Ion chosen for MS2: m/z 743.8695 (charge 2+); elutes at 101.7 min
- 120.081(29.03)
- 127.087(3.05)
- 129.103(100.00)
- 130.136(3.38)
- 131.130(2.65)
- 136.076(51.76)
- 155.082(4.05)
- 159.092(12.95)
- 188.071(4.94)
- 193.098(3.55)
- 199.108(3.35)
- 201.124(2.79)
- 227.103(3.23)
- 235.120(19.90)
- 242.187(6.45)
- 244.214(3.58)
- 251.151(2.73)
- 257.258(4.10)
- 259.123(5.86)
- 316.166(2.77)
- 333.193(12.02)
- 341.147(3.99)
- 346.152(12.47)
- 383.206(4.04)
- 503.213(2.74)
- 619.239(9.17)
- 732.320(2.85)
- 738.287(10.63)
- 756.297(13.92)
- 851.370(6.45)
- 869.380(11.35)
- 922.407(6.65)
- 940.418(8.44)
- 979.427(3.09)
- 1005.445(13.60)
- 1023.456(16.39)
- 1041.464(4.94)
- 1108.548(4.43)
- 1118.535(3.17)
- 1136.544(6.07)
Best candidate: HPENYDLATLKW
Posterior probability: 0.99
PTMs: none | Formula: C69H99N17O20 | Matched intensity: 53% | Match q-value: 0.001 | Neutral mass: 1485.724 Da
Peak identities: 333.193 y(2)+ | 235.120 b(2)+ | 756.297 b(6)+ | 869.380 b(7)+ | 940.418 b(8)+ | 1041.464 b(9)+ | 316.166 y(2)-NH3+ | 346.152 b(3)-H2O+ | 738.287 b(6)-H2O+ | 851.370 b(7)-H2O+ | 922.407 b(8)-H2O+ | 1023.456 b(9)-H2O+ | 1136.544 b(10)-H2O+ | 199.108 internal PE-CO | 227.103 internal PE | 242.187 internal LK | 341.147 internal PEN | 619.239 internal PENYD | 732.320 internal PENYDL | 136.076 immonium Y | 159.092 immonium W

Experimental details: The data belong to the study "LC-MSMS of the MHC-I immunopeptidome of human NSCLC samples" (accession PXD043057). The analysed material came from Homo sapiens. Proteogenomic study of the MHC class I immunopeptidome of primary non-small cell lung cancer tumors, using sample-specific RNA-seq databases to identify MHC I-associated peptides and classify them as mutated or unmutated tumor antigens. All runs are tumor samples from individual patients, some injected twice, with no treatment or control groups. The peptides under study were measured in the absence of a protease digestion step. The peptides were measured on orbitrap.